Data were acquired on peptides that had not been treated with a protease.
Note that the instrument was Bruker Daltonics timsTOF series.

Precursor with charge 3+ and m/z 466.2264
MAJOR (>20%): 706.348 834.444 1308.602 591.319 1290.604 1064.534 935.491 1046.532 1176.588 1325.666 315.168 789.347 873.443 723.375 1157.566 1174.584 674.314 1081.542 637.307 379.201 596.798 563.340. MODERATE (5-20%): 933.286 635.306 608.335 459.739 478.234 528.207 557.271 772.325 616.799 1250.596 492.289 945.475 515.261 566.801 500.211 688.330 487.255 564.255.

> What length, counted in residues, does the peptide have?
Its length is 11 residues.

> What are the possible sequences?
ASRYLDKTEQW (prob. 0.99)

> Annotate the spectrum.
b4 = 478.234 | b5 = 591.319 | b6 = 706.348 | b7 = 834.444 | b8 = 935.491 | b9 = 1064.534 | b10²⁺ = 596.798 | y5-NH3 = 674.314 | y6-NH3 = 789.347 | y10-NH3 = 1308.602 | b6-H2O = 688.330 | b8-NH3²⁺ = 459.739 | b9-H2O = 1046.532 | b10-H2O = 1174.584 | KTEQ internal = 487.255

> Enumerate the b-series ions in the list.
b4, b5, b6, b7, b8, b9 and b10.

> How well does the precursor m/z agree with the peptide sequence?
Computed m/z 466.2334, giving -14.9 ppm error.